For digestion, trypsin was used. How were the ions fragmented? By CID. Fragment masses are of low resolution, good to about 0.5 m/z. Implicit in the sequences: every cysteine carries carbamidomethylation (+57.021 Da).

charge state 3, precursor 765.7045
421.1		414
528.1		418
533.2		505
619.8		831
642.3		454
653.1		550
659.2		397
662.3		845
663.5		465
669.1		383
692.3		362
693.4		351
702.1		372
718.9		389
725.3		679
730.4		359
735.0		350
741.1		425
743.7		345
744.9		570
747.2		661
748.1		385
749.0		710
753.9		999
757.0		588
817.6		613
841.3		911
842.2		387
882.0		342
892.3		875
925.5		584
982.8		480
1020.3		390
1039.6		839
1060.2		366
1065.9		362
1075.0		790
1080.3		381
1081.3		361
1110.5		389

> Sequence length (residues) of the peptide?
20 amino acid residues.

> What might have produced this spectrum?
KWNVLETQSETSETESDIAK
Confidence: 0.99

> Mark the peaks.
892.3 -> y8, 662.3 -> y6, 1039.6 -> b18²⁺, 1075.0 -> b19²⁺, 817.6 -> b14²⁺, 925.5 -> b16²⁺, 533.2 -> y5, 982.8 -> b17²⁺, 663.5 -> y6 M+1, 528.1 -> b4, 659.2 -> b11²⁺, 1080.3 -> y10, 702.1 -> b12²⁺, 882.0 -> b15²⁺

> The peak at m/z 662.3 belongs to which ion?
That's y6 at m/z 662.3, in other words the last 6 residues (ESDIAK), charge 1+.

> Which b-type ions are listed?
b4, b11, b12, b14, b15, b16, b17, b18 and b19.